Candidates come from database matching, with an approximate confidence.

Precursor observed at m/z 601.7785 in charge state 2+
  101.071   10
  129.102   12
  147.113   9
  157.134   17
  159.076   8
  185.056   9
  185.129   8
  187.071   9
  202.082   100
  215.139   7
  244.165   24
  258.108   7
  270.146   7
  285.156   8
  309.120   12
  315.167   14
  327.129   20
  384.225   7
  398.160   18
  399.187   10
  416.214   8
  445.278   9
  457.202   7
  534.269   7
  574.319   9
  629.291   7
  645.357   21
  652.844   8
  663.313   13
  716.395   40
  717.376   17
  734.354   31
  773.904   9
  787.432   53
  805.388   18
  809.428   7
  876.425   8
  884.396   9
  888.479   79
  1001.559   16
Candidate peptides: {"[Gln->pyro-Glu]-QSQAAAEEVMR": "99%"}
PTMs: cyclisation to pyroglutamate on the N-terminus
Chemical formula: C48H79N15O19S
Theoretical neutral mass: 1201.5397 Da
Cleavages seen: 5 of 10
Protein match: Transcription termination/antitermination protein NusA (nusA, B2UQQ4)
Measured neutral mass: 1201.542 Da
Stretches of unproven order: Q1-Q3, E8-R11
Fragment assignments:
  101.071   10 = immonium Q
  129.102   12 = ?
  147.113   9 = ?
  157.134   17 = ?
  159.076   8 = ?
  185.056   9 = ?
  185.129   8 = ?
  187.071   9 = ?
  202.082   100 = ?
  215.139   7 = ?
  244.165   24 = ?
  258.108   7 = ?
  270.146   7 = ?
  285.156   8 = ?
  309.120   12 = b3-18
  315.167   14 = ?
  327.129   20 = b3
  384.225   7 = ?
  398.160   18 = ?
  399.187   10 = ?
  416.214   8 = ?
  445.278   9 = ?
  457.202   7 = ?
  534.269   7 = y4
  574.319   9 = ?
  629.291   7 = ?
  645.357   21 = ?
  652.844   8 = ?
  663.313   13 = y5
  716.395   40 = ?
  717.376   17 = ?
  734.354   31 = y6
  773.904   9 = ?
  787.432   53 = ?
  805.388   18 = y7
  809.428   7 = ?
  876.425   8 = y8
  884.396   9 = ?
  888.479   79 = ?
  1001.559   16 = ?

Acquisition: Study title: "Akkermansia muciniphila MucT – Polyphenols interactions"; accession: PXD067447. Organism(s): Akkermansia muciniphila ATCC BAA-835. Conditions of this sample: strain: MucT (ATCC BAA-835); material: cells; medium: basal medium; treatment: vehicle control; time: 12 h. Peptides were produced with trypsin as the protease. These are HCD spectra acquired on Orbitrap Exploris 480.